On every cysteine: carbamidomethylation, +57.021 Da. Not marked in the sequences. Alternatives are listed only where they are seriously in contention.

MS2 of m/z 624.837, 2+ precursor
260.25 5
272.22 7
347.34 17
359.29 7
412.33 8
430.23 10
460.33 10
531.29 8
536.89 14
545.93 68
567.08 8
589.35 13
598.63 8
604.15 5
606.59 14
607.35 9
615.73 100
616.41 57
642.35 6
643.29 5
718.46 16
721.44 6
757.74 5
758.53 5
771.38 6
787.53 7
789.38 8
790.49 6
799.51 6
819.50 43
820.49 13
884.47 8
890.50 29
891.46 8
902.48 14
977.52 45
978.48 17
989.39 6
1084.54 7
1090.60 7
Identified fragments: y2 260.25 | b3 272.22 | y3 347.34 | b4 359.29 | b5-H2O 412.33 | b5 430.23 | y4 460.33 | b6 531.29 | y10-H2O^2+ 536.89 | y10^2+ 545.93 | y5 589.35 | prec-H2O^2+ 615.73 | b7-H2O 642.35 | y6 718.46 | b8-H2O 771.38 | b8 789.38 | y7 819.50 | y7 13C 820.49 | b9-H2O 884.47 | y8 890.50 | y8 13C 891.46 | b9 902.48 | y9 977.52 | y9 13C 978.48 | b10 989.39 | b11-H2O 1084.54 | y10 1090.60
Candidate sequences:
- SALSATEELSIK [99%]
Molecular formula: C53H93N13O21 | Calculated mass: 1247.6609 Da | Matched intensity: 78% | Bonds covered: 9 of 11 | Observed mass: 1247.659 Da | Order taken from the database: S1-A2, I11-K12

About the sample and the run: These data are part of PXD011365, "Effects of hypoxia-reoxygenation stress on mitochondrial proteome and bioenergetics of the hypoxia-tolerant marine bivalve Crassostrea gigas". Organism: Magallana gigas. Recorded for this sample: material: gill mitochondria; extract: phosphoprotein-enriched mitochondrial proteins. Enzyme: trypsin. MS2 resolution: low (0.5 m/z tolerance).